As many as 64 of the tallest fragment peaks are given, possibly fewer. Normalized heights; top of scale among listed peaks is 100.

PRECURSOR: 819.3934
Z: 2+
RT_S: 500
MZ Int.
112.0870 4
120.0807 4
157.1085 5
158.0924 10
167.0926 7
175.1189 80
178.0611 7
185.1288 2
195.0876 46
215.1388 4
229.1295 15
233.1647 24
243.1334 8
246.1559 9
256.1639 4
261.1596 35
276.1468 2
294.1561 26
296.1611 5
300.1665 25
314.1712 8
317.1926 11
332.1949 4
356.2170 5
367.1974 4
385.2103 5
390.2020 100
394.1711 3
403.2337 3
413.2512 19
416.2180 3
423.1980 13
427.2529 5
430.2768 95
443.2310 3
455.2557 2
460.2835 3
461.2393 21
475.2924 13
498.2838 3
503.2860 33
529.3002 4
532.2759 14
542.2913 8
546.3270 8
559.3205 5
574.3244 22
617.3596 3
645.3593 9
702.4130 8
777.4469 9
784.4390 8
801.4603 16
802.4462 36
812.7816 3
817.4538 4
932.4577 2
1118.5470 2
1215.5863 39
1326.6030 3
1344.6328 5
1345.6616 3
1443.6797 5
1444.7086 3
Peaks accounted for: 175.1189 = y1, 460.2835 = y4, 702.4130 = y6, 817.4538 = y7, 932.4577 = y8, 1118.5470 = y10, 1215.5863 = y11, 1344.6328 = y12, 1443.6797 = y13, 195.0876 = b2, 294.1561 = b3, 423.1980 = b4, 157.1085 = y1-H2O, 158.0924 = y1-NH3, 1326.6030 = y12-H2O, 276.1468 = b3-H2O, 167.0926 = a2, 112.0870 = immonium R-NH3
Peptide matches:
- GHVEPGEDDLETALR, almost certain, 98%
PTMs: none | Monoisotopic mass: 1636.7693 Da | Mass error: +1.8 ppm | Matched intensity: 29% | Precursor neutral mass: 1636.772 Da | Residues whose order the peaks leave open: G1-H2, G6-E7, L10-E11, T12-L14

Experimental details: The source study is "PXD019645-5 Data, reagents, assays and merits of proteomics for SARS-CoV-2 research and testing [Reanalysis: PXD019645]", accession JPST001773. The peptides come from proteins digested with trypsin. For these measurements the instrument was Orbitrap Fusion Lumos.